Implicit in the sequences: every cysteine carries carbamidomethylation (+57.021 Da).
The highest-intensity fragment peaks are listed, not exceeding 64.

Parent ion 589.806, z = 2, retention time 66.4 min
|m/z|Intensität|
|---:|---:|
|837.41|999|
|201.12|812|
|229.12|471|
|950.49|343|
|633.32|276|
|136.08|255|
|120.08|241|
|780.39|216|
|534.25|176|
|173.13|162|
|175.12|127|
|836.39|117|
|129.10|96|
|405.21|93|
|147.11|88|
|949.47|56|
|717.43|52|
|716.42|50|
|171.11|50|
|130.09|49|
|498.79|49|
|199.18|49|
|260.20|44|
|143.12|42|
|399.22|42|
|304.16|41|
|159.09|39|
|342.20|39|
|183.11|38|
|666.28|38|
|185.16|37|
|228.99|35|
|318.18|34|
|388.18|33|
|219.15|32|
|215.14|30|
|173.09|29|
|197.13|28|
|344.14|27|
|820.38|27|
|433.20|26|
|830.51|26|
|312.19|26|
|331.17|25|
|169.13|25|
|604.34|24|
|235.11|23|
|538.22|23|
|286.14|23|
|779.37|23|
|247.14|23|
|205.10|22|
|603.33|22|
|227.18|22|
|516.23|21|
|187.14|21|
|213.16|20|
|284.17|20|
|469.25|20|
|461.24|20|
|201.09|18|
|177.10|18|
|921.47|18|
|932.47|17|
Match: DLLGFVETER (99%)
Molecular formula: C52H83N13O18
Theoretical neutral mass: 1177.5979 Da
Share of listed intensity explained: 71%
Backbone bonds with an ion: 8 of 9
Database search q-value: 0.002
Observed mass: 1177.597 Da
Stretches of unproven order: D1-L2
Peak assignments: 837.41 -> y7 | 201.12 -> a2 | 229.12 -> b2 | 950.49 -> y8 | 633.32 -> y5 | 120.08 -> immonium F | 780.39 -> y6 | 534.25 -> y4 | 175.12 -> y1 | 405.21 -> y3 | 171.11 -> internal-LG | 199.18 -> internal-LL-CO | 143.12 -> internal-LG-CO | 399.22 -> b4 | 304.16 -> y2 | 342.20 -> b3 | 318.18 -> internal-LGF | 388.18 -> y3-NH3 | 219.15 -> internal-FV-CO | 820.38 -> y7-NH3 | 247.14 -> internal-FV | 205.10 -> internal-GF | 227.18 -> internal-LL | 177.10 -> internal-GF-CO

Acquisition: Experimental condition: organism: Metallosphaera javensis and Candidatus Micrarchaeota ARM-1; material: whole cells; treatment: co-culture with symbiont ARM-1. Enzyme: trypsin. Spectra from Orbitrap Exploris 480, fragmentation method HCD.